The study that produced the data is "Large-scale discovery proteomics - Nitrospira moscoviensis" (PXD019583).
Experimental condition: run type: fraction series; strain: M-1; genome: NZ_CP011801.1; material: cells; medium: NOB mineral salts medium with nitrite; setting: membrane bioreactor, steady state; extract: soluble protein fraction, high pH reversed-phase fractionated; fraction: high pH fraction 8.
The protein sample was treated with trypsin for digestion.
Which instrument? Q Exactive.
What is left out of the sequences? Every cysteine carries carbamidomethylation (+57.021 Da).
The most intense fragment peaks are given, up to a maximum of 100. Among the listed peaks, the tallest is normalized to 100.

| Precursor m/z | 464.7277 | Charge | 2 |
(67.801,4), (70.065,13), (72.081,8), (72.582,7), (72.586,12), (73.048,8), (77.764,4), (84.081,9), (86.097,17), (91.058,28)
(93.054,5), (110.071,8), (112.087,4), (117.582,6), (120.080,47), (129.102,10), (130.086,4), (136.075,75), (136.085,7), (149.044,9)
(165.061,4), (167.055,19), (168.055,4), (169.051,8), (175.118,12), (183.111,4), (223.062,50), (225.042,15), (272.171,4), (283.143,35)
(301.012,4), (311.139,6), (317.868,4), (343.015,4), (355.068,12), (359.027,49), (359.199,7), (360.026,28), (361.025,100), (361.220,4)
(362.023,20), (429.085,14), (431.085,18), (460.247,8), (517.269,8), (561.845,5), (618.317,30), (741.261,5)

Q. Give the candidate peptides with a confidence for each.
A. YFTGTPSR, high

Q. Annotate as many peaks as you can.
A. imm. P at 70.065, imm. R-17 at 112.087, imm. F at 120.080, imm. Y at 136.075, y1 at 175.118, a2 at 283.143, b2 at 311.139, y3 at 359.199, y4 at 460.247, y5 at 517.269, y6 at 618.317

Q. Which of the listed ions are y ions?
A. y1, y3, y4, y5 and y6.

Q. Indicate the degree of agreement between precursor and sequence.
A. The m/z calculates to 464.7298, so the error is -4.5 ppm.